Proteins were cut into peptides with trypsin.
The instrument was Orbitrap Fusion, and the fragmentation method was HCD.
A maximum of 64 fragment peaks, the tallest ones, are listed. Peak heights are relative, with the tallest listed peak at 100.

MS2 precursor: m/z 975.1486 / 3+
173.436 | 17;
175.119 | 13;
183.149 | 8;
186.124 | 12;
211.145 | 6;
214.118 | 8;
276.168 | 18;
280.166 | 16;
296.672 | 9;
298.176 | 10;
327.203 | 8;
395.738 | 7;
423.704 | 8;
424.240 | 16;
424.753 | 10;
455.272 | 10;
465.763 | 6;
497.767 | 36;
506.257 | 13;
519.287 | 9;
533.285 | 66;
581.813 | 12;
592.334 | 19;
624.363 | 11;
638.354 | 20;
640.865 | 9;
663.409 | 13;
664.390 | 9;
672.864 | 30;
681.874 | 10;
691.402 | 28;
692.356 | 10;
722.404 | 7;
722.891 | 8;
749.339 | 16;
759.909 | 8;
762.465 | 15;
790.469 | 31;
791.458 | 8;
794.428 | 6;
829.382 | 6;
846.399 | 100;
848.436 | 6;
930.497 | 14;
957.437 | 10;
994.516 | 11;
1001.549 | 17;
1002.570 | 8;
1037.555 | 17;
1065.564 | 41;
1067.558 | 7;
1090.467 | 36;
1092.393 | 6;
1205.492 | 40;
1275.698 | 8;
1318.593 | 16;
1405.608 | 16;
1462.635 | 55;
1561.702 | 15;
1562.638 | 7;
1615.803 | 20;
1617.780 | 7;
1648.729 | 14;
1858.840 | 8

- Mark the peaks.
  175.119: y1 +R
276.168: y2 +T
506.257: y4 +TE
749.339: y7 +GGE
846.399: y8 +P
423.704: y8²⁺
1090.467: y10 +DE
1205.492: y11 +D
1318.593: y12 +L
1405.608: y13 +S
1462.635: y14 +G
1561.702: y15 +V
1648.729: y16 +S
455.272: b4
592.334: b5 +H
296.672: b5²⁺
691.402: b6 +V
790.469: b7 +V
395.738: b7²⁺
994.516: b9 +GM(+15.99)
497.767: b9²⁺
1065.564: b10 +A
533.285: b10²⁺
581.813: b11²⁺ +P
1275.698: b12 +L
638.354: b12²⁺
681.874: b13²⁺ +S
759.909: b15²⁺ +VG
957.437: y9-H2O
672.864: b13-H2O²⁺
722.404: b14-H2O²⁺
722.891: b14-NH3²⁺
794.428: b16-H2O²⁺
663.409: a6
183.149: internal PL-CO
211.145: internal PL
280.166: internal PLS-H2O
298.176: internal PLS

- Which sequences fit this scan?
  RLGQHVVGM(+15.99)APLSVGSLDDEPGGETETR
Est. probability: 99%

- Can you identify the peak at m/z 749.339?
  The ion observed at m/z 749.339 is y7. It represents the last 7 residues (GGETETR), charge 1+.